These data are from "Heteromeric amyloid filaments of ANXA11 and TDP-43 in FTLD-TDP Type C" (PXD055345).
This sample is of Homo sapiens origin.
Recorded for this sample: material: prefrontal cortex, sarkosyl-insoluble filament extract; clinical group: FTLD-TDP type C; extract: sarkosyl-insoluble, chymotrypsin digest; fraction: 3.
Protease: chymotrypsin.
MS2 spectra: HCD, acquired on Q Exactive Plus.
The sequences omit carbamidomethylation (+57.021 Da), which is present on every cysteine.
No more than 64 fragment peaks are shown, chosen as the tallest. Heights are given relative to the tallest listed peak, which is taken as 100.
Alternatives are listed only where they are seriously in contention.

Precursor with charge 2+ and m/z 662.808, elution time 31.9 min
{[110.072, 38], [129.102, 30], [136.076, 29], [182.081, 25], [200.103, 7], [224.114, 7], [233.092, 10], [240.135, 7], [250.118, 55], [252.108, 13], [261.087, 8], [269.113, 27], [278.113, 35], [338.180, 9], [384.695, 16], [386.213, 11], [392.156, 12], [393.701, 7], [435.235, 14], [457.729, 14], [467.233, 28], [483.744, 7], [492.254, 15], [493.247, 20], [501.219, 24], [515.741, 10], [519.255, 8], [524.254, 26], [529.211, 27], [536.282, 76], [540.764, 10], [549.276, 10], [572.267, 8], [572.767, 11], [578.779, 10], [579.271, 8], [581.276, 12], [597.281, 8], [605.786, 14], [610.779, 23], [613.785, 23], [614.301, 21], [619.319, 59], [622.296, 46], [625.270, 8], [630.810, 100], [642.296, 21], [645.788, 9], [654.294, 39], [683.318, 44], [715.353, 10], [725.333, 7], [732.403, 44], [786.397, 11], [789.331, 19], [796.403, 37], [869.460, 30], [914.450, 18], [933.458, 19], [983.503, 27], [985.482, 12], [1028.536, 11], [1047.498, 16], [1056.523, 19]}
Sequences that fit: {"NYNHLM[Oxidation]PTRY": "99%"}
Share of listed intensity explained: 71%; Bond coverage: 8 of 9; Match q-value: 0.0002; From protein: Large ribosomal subunit protein eL27 (RPL27, P61353); Protein positions: 76-85; Neutral mass: 1323.601 Da; Order not shown by the fragments: P7-T8
Marked peaks:
110.072	imm(H)
136.076	imm(Y)
182.081	y1
224.114	int NH-CO
250.118	a2
252.108	int NH
261.087	b2-NH3
278.113	b2
338.180	y2
392.156	b3
435.235	y7-CH4SO²⁺
467.233	y7²⁺
492.254	y8-CH4SO²⁺
501.219	a4
515.741	y8-NH3²⁺
519.255	y4-NH3
524.254	y8²⁺
529.211	b4
536.282	y4
572.267	b9²⁺
572.767	b9²⁺ iso1
605.786	y9²⁺
614.301	a5
619.319	y5-CH4SO
625.270	b5-NH3
630.810	precursor-CH4SO²⁺
642.296	b5
654.294	precursor-NH3²⁺
683.318	y5
725.333	b6-CH4SO
732.403	y6-CH4SO
789.331	b6
796.403	y6
869.460	y7-CH4SO
933.458	y7
983.503	y8-CH4SO
1047.498	y8
Probable co-eluting peptide: RTQPMTAQAASY, charge 2, m/z 662.82; its peaks: y2 269.113, b3 386.213, b6 715.353, b8 914.450, b9 985.482, b10 1056.523